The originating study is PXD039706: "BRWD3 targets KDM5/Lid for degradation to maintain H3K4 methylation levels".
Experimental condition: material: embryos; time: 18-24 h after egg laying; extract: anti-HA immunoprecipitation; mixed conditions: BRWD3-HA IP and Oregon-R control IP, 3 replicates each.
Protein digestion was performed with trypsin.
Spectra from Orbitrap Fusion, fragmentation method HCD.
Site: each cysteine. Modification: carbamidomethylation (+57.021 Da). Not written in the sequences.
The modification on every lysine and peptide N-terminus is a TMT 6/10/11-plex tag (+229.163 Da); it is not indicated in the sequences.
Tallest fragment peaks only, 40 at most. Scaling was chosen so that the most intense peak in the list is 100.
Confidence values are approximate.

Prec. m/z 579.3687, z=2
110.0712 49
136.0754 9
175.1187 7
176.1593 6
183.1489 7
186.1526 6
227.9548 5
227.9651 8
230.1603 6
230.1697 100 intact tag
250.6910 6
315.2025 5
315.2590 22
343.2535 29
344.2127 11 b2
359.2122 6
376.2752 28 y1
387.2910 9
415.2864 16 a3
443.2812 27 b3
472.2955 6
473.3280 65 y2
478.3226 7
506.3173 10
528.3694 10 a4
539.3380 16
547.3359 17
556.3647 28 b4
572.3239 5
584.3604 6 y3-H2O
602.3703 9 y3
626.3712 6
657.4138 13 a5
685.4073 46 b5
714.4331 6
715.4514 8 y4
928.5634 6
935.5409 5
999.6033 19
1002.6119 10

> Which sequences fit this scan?
GGVLEPK
Probability correct: 98%

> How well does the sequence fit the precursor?
Expected m/z 579.3684; deviation +0.6 ppm.

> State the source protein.
Actin-interacting protein 1 (flr, Q9VU68), residues 477 to 483 (other genes whose proteins hold it: 1).

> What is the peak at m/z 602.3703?
The identity of the m/z 602.3703 peak is y3: the last 3 residues (EPK), charge 1+.

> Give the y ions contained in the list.
y1, y2, y3 and y4.